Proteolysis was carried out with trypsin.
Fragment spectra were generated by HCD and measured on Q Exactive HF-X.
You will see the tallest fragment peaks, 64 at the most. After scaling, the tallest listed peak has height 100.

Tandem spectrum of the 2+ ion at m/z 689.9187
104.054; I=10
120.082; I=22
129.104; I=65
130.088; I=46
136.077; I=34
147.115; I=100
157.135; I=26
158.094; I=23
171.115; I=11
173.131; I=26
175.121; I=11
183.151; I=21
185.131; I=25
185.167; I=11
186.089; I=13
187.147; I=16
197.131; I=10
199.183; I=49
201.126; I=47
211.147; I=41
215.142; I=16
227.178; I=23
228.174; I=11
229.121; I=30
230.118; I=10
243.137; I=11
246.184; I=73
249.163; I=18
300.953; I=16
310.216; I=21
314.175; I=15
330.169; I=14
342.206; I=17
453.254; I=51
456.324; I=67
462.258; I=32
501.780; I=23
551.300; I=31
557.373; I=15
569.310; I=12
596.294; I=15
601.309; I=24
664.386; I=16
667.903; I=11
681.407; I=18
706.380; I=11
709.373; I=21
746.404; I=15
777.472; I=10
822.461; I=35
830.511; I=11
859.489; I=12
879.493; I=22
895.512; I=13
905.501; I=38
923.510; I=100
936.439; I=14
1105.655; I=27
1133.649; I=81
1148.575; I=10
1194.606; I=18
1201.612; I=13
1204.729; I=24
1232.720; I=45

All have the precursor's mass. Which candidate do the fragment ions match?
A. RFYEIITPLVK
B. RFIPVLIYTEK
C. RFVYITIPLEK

A, which is RFYEIITPLVK. Series b and y, matched ions: 11 for A, 2 for B and 2 for C.

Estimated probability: 99%
Fragment annotation:
* 147.115 = y(1)+
* 246.184 = y(2)+
* 456.324 = y(4)+
* 557.373 = y(5)+
* 596.294 = b(4)+
* 709.373 = b(5)+
* 822.461 = b(6)+
* 923.510 = b(7)+
* 462.258 = b(7)++
* 1133.649 = b(9)+
* 1232.720 = b(10)+
* 129.104 = y(1)-H2O+
* 130.088 = y(1)-NH3+
* 228.174 = y(2)-H2O+
* 905.501 = b(7)-H2O+
* 453.254 = b(7)-H2O++
* 501.780 = b(8)-H2O++
* 895.512 = a(7)+
* 1105.655 = a(9)+
* 1204.729 = a(10)+
* 681.407 = precursor-NH3++
* 183.151 = int. PL-CO
* 187.147 = int. IT-CO
* 197.131 = int. IT-H2O
* 199.183 = int. II-CO
* 211.147 = int. PL
* 215.142 = int. IT
* 227.178 = int. II
* 243.137 = int. EI
* 310.216 = int. PLV
* 120.082 = immonium F
* 136.077 = immonium Y